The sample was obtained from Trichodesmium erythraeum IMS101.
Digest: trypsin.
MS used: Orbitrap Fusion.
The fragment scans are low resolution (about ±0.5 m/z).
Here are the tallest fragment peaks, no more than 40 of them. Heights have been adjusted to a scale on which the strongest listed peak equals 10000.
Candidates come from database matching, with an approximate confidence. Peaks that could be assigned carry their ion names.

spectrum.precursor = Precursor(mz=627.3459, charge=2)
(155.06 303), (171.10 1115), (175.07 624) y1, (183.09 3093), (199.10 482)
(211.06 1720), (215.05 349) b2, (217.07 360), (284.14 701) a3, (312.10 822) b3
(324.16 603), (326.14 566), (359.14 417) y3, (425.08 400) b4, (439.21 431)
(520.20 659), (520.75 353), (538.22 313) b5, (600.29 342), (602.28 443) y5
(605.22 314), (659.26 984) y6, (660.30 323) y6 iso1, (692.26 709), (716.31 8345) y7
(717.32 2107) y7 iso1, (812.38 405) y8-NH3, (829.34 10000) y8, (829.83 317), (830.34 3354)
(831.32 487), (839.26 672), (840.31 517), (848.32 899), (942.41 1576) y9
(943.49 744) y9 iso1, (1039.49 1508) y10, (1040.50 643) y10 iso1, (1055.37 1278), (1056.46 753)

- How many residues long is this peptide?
  Number of residues: 12.

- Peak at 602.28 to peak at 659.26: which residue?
  The gap equals 56.98 and corresponds to glycine (G), which has a residue mass of 57.02.

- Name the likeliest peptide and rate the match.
  VDPILGGNEALR
Chance of being right: 99%
Next best: none